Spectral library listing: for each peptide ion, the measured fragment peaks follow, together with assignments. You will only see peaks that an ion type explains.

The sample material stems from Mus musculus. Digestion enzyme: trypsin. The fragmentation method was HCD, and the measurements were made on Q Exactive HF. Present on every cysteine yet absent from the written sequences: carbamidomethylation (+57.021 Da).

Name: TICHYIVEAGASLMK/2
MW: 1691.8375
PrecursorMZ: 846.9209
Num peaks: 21
129.102 66 y1-18
130.086 19 y1-17
133.043 39 immonium C(cam)
136.075 36 immonium Y
147.112 73 y1
187.143 91 a2
215.138 36 b2
278.152 69 y2
461.158 51 int(CHY)
478.267 19 y4
512.226 37 b4
606.326 20 y6
647.296 20 a5
675.284 61 b5
677.358 19 y7
788.374 39 b6
806.404 17 y8
905.468 57 y9
1018.554 92 y10
1181.617 66 y11
1318.683 100 y12
Assignment confidence: 0.99

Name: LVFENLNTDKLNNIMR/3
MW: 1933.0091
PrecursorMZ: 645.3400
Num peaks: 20
120.080 67 immonium F
175.119 20 y1
185.164 100 a2
213.159 28 b2
306.157 10 y2
357.210 3 int(DKL)
391.159 24 int(FEN)
504.239 3 int(FENL)
533.286 5 y4
647.321 19 y5
666.354 5 y11^2
723.378 4 y12^2
760.411 19 y6
787.896 8 y13^2
861.433 6 y14^2
888.500 17 y7
1003.525 11 y8
1104.578 15 y9
1201.589 4 y10-17
1218.609 20 y10
Assignment confidence: 0.99

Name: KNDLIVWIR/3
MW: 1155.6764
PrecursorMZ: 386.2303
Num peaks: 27
158.092 11 y1-17
159.091 35 immonium W
175.118 56 y1
226.117 5 b2-17
229.131 7 y3-17^2
230.076 7 int(ND)
243.145 13 b2
258.159 7 int(VW-28)
271.175 16 y2-17
272.174 23 int(WI-28)
286.153 14 int(VW)
288.202 31 y2
300.170 3 int(WI)
340.159 10 b3-18
341.145 8 b3-17
343.159 14 int(NDL)
358.170 21 b3
443.261 10 a4
453.242 9 b4-18
454.227 15 b4-17
457.254 8 y3-17
471.253 31 b4
474.280 100 y3
556.340 11 a5
567.314 4 b5-17
573.348 58 y4
584.339 20 b5
Assignment confidence: 0.99

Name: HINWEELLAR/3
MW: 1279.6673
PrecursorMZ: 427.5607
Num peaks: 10
158.092 18 y1-17
159.091 35 immonium W
175.119 100 y1
223.155 54 a2
246.156 40 y2
251.149 63 b2
347.182 44 b3-18
359.240 64 y3
472.323 49 y4
601.364 57 y5
Assignment confidence: 0.99